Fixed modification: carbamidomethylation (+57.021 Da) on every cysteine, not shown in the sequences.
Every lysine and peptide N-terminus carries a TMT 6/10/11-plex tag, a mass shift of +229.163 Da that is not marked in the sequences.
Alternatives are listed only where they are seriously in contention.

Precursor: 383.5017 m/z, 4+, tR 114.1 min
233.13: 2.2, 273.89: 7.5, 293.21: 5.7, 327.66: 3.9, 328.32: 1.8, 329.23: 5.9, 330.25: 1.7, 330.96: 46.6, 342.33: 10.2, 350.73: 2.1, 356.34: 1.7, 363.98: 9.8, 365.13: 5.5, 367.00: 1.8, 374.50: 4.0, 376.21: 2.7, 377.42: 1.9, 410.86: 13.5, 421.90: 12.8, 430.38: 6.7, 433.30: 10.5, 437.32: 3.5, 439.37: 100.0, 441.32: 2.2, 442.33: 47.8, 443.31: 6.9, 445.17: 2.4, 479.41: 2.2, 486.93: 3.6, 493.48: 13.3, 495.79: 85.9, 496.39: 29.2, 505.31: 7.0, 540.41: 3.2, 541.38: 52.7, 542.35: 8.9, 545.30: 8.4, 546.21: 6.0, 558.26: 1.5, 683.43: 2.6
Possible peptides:
1. VIVLGHHLGK [high]
Mods: only the fixed ones | Formula: C66[13C]8H125N17[15N]2O15 | Monoisotopic mass: 1529.9812 Da | Precursor mass error: -2.3 ppm | Explained intensity: 78% | Bonds covered: 9 of 9 | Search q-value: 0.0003 | Observed mass: 1529.978 Da | Specificity: one end was not made by the enzyme
Matched peaks:
  329.23 b1
  330.96 y7^3+
  342.33 y4^2+
  363.98 y8^3+
  376.21 y1
  410.86 y5^2+
  433.30 y2
  439.37 y6^2+
  442.33 b2
  443.31 b2 isotope
  493.48 b7^2+
  495.79 y7^2+
  541.38 b3
  542.35 b3 isotope
  545.30 y8^2+
  683.43 y4

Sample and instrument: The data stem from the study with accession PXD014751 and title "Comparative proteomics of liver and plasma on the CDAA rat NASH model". The sample is from Rattus norvegicus. The sample: strain: Han Wistar (RjHan:WI); time: 12 weeks on diet; diet: CDAA and CSAA animals mixed in one TMT plex. Proteins were subjected to digestion with trypsin. Instrument: Orbitrap Fusion Lumos, CID. MS2 resolution: low (0.5 m/z tolerance).